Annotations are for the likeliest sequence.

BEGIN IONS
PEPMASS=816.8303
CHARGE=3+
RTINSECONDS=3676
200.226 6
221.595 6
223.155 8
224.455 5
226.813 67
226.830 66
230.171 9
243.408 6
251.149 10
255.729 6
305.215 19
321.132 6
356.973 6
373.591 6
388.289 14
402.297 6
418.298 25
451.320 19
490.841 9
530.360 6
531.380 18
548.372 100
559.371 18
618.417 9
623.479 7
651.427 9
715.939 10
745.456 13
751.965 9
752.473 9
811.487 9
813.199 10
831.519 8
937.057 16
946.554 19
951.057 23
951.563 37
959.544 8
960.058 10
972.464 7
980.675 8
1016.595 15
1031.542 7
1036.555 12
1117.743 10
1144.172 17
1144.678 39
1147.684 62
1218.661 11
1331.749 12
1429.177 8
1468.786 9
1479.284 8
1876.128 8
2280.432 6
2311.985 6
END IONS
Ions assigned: y1 451.320, y2 548.372, y3 980.675, y3^2+ 490.841, y4 1117.743, y4^2+ 559.371, y6^2+ 651.427, y8^2+ 751.965, y13^2+ 959.544, b1 418.298, b2 531.380, b3 618.417, b6 831.519, b7 946.554, b10 1218.661, b11 1331.749, b12 1468.786, b13^2+ 951.057, y2-18 530.360, whole tag 305.215, y8^2+ iso1 752.473, b13^2+ iso1 951.563
Top hit: [TMTpro]-ILSGGVDSNALHK[TMTpro]PK[TMTpro]
Posterior probability: 0.99
Chemical formula: C91[13C]21H189N23[15N]6O30
Monoisotopic mass: 2447.4682 Da
Precursor mass error: +0.4 ppm
Share of listed intensity explained: 44%
Protein match: Transcription termination factor Rho (rho, Q6MRL2)
Position in protein: 445-459
Taxon: Bdellovibrio bacteriovorus
Observed mass: 2447.469 Da
Order not fixed by the main ion series: G4-V6, S8-N9

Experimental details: The origin of the sample is Bdellovibrio bacteriovorus HD100. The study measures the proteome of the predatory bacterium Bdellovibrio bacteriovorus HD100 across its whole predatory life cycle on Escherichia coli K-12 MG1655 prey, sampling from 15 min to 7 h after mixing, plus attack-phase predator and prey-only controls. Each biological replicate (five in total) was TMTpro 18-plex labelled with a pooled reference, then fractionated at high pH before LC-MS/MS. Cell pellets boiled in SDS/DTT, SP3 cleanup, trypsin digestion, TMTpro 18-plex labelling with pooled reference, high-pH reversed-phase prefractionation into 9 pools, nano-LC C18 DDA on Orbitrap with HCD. Digestion was done with trypsin. Spectra were acquired on Orbitrap Fusion Lumos.